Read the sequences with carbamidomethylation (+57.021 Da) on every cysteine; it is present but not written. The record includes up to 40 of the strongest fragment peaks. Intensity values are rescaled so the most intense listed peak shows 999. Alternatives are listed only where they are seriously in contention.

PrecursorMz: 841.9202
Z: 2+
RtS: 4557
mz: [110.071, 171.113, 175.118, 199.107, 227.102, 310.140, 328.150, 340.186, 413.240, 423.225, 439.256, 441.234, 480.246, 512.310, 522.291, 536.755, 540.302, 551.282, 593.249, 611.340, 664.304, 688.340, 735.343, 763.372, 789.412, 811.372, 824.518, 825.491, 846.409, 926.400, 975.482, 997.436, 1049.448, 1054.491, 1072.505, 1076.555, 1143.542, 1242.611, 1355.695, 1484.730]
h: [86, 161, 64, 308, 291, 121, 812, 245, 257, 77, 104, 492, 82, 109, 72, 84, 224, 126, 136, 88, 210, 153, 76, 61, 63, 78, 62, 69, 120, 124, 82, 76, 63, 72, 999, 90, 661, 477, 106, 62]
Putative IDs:
1. TPEIVAPESAHAAFDK	0.99
Modified residues: none
Chemical formula: C75H115N19O25
Theoretical neutral mass: 1681.8312 Da
Bond coverage: 9 of 15
Neutral mass: 1681.826 Da
Residues whose order the peaks leave open: T1-P2, P7-E8, S9-A10, A13-K16
Fragment ions:
- 110.071: imm(H)
- 171.113: a2
- 199.107: b2
- 227.102: PE internal
- 310.140: b3-H2O
- 328.150: b3
- 340.186: PEI internal
- 413.240: a4
- 423.225: b4-H2O
- 439.256: PEIV internal
- 441.234: b4
- 480.246: y4
- 512.310: a5
- 522.291: b5-H2O
- 536.755: y10++
- 540.302: b5
- 551.282: y5
- 611.340: b6
- 688.340: y6
- 846.409: y8
- 1054.491: y10-H2O
- 1072.505: y10
- 1143.542: y11
- 1242.611: y12
- 1355.695: y13
- 1484.730: y14

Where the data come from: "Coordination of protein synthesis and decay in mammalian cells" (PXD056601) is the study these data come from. Species: Mus musculus. Proteolysis was carried out with trypsin. Setup: Orbitrap Exploris 480, HCD.